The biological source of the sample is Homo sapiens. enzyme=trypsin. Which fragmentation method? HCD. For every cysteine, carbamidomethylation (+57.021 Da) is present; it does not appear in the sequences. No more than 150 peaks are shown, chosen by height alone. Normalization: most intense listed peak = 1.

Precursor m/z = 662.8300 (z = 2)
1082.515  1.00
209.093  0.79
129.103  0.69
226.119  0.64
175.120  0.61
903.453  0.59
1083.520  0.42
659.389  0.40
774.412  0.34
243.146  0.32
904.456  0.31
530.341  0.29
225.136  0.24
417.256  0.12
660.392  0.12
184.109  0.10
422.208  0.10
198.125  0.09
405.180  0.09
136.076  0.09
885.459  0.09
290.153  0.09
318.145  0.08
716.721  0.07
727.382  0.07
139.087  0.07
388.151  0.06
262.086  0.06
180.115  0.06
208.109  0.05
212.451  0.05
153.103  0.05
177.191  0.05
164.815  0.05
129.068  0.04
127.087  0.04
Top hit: [Carbamyl]-SKYEDEINKR (confident, 99%)
Modifications: carbamylation on the N-terminus; Formula: C55H89N17O21; Explained intensity: 38%; Protein: Keratin, type II cytoskeletal 1b (KRT77, Q7Z794); Order not fixed by the main ion series: S1-Y3, N8-K9
Annotated peaks:
136.08,imm Y
175.12,y1
405.18,b3-NH3
417.26,y3
422.21,b3
530.34,y4
659.39,y5
660.39,y5 13C
774.41,y6
885.46,y7-H2O
903.45,y7
904.46,y7 13C